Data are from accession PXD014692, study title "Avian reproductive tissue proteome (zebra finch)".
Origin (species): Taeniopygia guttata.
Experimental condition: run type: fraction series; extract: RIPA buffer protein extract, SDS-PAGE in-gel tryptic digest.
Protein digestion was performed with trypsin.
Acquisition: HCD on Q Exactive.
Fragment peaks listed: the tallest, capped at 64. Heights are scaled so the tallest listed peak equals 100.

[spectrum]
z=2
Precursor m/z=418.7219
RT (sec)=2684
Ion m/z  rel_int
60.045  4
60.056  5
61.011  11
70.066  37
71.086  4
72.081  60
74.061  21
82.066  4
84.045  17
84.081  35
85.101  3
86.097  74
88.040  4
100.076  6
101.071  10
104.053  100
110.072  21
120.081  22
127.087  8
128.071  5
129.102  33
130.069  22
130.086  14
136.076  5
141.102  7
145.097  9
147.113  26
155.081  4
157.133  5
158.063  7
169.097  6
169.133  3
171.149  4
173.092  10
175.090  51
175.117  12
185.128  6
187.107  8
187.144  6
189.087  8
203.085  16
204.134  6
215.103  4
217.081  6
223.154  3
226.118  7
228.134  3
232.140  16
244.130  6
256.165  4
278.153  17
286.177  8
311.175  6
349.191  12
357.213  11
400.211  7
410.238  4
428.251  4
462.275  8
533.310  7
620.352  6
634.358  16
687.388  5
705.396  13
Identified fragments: 147.113 [y1] | 278.153 [y2] | 349.191 [y3] | 462.275 [y4] | 533.310 [y5] | 634.358 [y6] | 705.396 [y7] | 203.085 [b2] | 129.102 [y1-H2O] | 130.086 [y1-NH3] | 687.388 [y7-H2O] | 175.090 [a2] | 145.097 [internal-AT-CO] | 155.081 [internal-AT-H2O] | 157.133 [internal-AL-CO] | 173.092 [internal-AT] | 185.128 [internal-AL] | 226.118 [internal-ATA-H2O] | 244.130 [internal-ATA] | 256.165 [internal-ALA] | 286.177 [internal-TAL] | 357.213 [internal-ATAL] | 74.061 [Imm-T] | 84.081 [Imm-K-NH3] | 86.097 [Imm-L/I] | 104.053 [Imm-M]
Possible sequences:
  MATALAMK (confidence 99%)
Modified residues: none
Molecular formula: C35H65N9O10S2
Error: -0.4 ppm
Matched intensity: 58%
Bond coverage: 7 of 7
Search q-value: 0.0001
Stretches of unproven order: none